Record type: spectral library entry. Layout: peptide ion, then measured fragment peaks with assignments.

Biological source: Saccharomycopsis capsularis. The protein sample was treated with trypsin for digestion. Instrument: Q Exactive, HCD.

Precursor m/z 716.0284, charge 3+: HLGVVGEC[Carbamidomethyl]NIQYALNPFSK
101.071 235 imm. Q
110.072 587 imm. H
120.081 572 imm. F
129.102 954 y1-H2O
130.065 257
130.086 337 y1-NH3
136.075 904 imm. Y
141.102 235
147.112 437 y1
157.133 574 internal AL-CO
173.129 529
185.128 636 internal AL
187.070 300 internal GE
200.139 427
201.123 405
223.107 609
234.144 417 y2
242.149 269 internal IQ
243.134 233
251.150 358 b2
275.080 292 internal C[Carbamidomethyl]N
349.173 234
377.311 222
379.241 233 a4
397.279 266
407.241 374 b4
462.249 208
478.265 999 y4
506.307 534 b5
525.276 278 y9-H2O++
563.328 221 b6
592.304 271 y5
607.285 270
640.794 204
667.622 224
692.364 560 b7
819.903 266
939.482 851 y8
957.533 331
958.539 446
966.427 562
1445.148 268
Confidence: 99%

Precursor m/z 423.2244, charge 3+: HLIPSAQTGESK
101.071 208 imm. Q
102.055 77 imm. E
110.071 388 imm. H
120.080 129
129.066 59
129.102 595 y1-H2O
130.086 226 y1-NH3
131.117 47
136.075 108
138.065 49
139.086 63
141.065 48 internal SA-H2O
147.112 505 y1
149.022 75
157.082 48
157.133 111
158.093 56
159.076 125 internal SA
167.081 104 internal PS-H2O
169.060 50 internal GE-H2O
173.127 62
175.118 91
177.101 112
182.080 53
185.091 144 internal PS
185.127 73
187.071 127 internal GE
214.154 55
216.133 149 y2-H2O
223.154 253 a2
234.144 659 y2
239.102 52
248.160 184
249.159 56
251.149 886 b2
251.660 114
284.086 75
287.177 85
301.176 102 b6-H2O++
316.155 73 y6-H2O++
327.129 55
332.916 49
345.173 113 y3-H2O
346.221 904 b3-H2O
355.122 66
361.243 77
363.186 50 y3
364.232 999 b3
384.184 48 internal PSAQ
398.162 57
405.210 51
414.232 137
420.209 215 y4
467.223 60
474.326 70
506.266 52
521.253 350 y5
530.307 423 b5-H2O
548.317 168 b5
580.298 48
614.276 69
619.349 79 b6
632.283 192 y6-NH3
649.303 63
Confidence: 99%

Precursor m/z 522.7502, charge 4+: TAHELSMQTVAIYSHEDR
101.071 300 imm. Q
102.055 89 imm. E
104.053 490 imm. M
110.071 599 imm. H
120.081 103
129.102 349
130.086 208
136.075 647 imm. Y
143.117 109
147.112 187
157.133 459 internal AI-CO
159.091 104
167.055 381
168.055 135
169.052 175
173.128 684 internal LS-CO
175.119 383 y1
185.128 107 internal AI
191.082 108
197.127 96
200.139 163
201.123 234 internal LS
203.101 86
212.103 111
223.062 153
225.042 109
225.061 88
225.098 106 internal SH
239.090 105
249.159 85
262.642 104
267.108 194 internal HE
272.160 163 internal TVA
278.626 128 y4++
290.145 186 y2
294.144 92
299.060 507
300.061 508
301.058 999
303.056 261
307.114 352
310.149 229 b3
312.154 84
322.143 217 y5++
346.970 175
361.025 92
363.025 96
403.675 344 y6++
417.031 86
418.032 168
419.187 175 y3
439.191 224 b4
449.210 80
460.216 189 y7++
495.731 254 y8++
552.275 88 b5
556.240 187 y4
621.297 293 b6-H2O
639.301 227 b6
642.298 94
643.274 410 y5
806.340 650 y6
919.415 149 y7
990.448 192 y8
Confidence: 99%